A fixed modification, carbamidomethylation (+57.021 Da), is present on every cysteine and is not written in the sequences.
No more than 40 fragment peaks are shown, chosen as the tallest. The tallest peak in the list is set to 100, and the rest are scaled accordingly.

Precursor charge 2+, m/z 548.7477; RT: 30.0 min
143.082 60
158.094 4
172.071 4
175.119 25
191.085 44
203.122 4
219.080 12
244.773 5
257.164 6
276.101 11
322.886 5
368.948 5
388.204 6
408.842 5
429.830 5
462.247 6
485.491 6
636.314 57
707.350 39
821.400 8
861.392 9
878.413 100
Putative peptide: SMGNASSGMVR
P(correct): 99%
Other possibilities: none
Modifications: none
Elemental formula: C41H73N15O16S2
Calculated monoisotopic mass: 1095.4801 Da
Backbone bonds with an ion: 6 of 10
Taxon: Homo sapiens
Residues the ladder does not order: S1-M2, G8-V10
Peak identities:
- 158.094: y1-NH3+
- 172.071: int GN
- 175.119: y1+
- 191.085: a2+
- 219.080: b2+
- 257.164: y2-NH3+
- 276.101: b3+
- 388.204: y3-NH3+
- 462.247: y4+
- 636.314: y6+
- 707.350: y7+
- 821.400: y8+
- 861.392: y9-NH3+
- 878.413: y9+

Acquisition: Material from Homo sapiens was analysed. Fragmentation by HCD.